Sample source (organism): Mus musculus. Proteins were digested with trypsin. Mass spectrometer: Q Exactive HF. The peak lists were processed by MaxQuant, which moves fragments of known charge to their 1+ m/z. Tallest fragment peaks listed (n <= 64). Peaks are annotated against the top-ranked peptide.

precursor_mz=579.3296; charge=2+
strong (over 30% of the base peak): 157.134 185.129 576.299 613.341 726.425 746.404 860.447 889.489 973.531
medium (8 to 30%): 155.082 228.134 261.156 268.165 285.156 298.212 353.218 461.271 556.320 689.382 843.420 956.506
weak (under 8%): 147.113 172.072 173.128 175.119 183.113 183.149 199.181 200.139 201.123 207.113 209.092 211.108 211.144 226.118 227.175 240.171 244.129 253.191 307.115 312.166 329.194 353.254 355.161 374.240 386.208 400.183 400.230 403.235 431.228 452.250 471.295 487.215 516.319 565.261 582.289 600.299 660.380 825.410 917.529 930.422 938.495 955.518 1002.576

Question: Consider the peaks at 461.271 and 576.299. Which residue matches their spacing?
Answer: The observed gap, 115.028, agrees with the residue mass of aspartate (D), 115.027.

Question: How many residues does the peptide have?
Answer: The peptide has 11 residues.

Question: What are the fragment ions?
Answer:
m/z 147.113: y1 +K
m/z 261.156: y2 +N
m/z 374.240: y3 +I
m/z 461.271: y4 +S
m/z 576.299: y5 +D
m/z 689.382: y6 +I
m/z 746.404: y7 +G
m/z 860.447: y8 +N
m/z 973.531: y9 +L
m/z 185.129: b2 +AI
m/z 298.212: b3 +L
m/z 244.129: y2-NH3
m/z 843.420: y8-NH3
m/z 955.518: y9-H2O
m/z 956.506: y9-NH3
m/z 452.250: b5-NH3
m/z 157.134: a2
m/z 172.072: internal-NG
m/z 173.128: internal-SI-CO
m/z 183.113: internal-SI-H2O
m/z 199.181: internal-IL-CO
m/z 200.139: internal-LN-CO
m/z 201.123: internal-SI
m/z 227.175: internal-IL
m/z 228.134: internal-LN
m/z 285.156: internal-LNG
m/z 400.183: internal-NGID

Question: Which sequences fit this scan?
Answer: {"AILNGIDSINK": "very strong"}

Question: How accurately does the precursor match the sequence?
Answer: Calculation gives m/z 579.3299, hence an error of -0.5 ppm.

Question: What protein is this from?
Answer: Structural maintenance of chromosomes protein 3 (Smc3, Q9CW03), residues 504 to 514.

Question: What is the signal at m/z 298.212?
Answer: m/z 298.212, ion b3, the first 3 residues (AIL), charge 1+.